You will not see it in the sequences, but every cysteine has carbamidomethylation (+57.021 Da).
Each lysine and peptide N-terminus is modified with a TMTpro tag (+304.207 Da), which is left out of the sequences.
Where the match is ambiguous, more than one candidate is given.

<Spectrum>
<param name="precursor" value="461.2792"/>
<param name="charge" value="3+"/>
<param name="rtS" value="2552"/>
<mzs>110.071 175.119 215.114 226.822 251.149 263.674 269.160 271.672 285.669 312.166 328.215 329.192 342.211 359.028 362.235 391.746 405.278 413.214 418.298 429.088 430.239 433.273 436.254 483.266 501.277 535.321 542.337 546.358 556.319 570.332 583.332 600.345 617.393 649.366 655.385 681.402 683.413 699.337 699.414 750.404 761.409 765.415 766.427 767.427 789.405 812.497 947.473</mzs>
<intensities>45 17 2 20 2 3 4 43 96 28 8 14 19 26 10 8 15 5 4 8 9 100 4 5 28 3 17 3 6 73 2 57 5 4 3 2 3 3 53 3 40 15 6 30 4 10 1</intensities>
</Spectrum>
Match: GAHIVVATPGR (99%)
Modifications: only the fixed ones
Molecular formula: C55[13C]7H105N17[15N]2O16
Calculated monoisotopic mass: 1380.8162 Da
Explained intensity: 71%
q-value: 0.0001
Order not shown by the fragments: P9-G10
Labelled peaks: 110.07 imm. H | 175.12 y1 | 215.11 y2-NH3 | 251.15 internal HI | 285.67 b3++ | 312.17 y3-NH3 | 329.19 y3 | 342.21 b4++ | 362.24 b1 | 391.75 b5++ | 405.28 a2 | 413.21 y4-NH3 | 430.24 y4 | 433.27 b2 | 483.27 y5-H2O | 501.28 y5 | 542.34 a3 | 570.33 b3 | 600.35 y6 | 681.40 y7-H2O | 683.41 b4 | 699.41 y7 | 812.50 y8

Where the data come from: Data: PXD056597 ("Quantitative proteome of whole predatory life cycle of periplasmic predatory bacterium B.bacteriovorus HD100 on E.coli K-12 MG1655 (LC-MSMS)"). Source species: Bdellovibrio bacteriovorus HD100. The sample: strain: HD100 and K-12 MG1655; material: cell pellet; genotype: wild type; medium: Ca/HEPES buffer. The protease here was trypsin. Analysis was carried out on Orbitrap Fusion Lumos.